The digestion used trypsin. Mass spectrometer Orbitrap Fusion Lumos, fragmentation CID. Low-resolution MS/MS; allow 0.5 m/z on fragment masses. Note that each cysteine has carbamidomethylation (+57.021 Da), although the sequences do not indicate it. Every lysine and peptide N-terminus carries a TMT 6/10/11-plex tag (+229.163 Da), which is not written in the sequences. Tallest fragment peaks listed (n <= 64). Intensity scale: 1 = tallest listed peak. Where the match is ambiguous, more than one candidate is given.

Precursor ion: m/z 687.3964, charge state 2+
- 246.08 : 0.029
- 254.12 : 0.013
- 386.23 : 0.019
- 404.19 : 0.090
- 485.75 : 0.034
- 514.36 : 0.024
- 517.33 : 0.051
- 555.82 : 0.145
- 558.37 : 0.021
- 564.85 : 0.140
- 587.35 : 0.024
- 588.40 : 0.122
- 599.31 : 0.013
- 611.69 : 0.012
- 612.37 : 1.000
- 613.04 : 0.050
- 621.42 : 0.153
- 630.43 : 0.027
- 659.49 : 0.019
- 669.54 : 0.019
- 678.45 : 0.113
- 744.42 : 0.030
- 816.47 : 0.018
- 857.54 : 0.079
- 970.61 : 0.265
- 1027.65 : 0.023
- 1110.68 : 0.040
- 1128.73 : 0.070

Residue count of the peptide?
11 residues.

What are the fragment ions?
612.37  y6-H2O+
970.61  b7+
678.45  prec-H2O++
404.19  y4+
857.54  b6+
1128.73  b9+
517.33  y5+
1110.68  b9-H2O+
744.42  b5+
246.08  y2+
630.43  y6+
587.35  a4+
1027.65  b8+
558.37  b3+
386.23  y4-H2O+
816.47  y8+

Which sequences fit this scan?
QSLGELIGTLN (very strong)

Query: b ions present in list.
b3, b5, b6, b7, b8 and b9.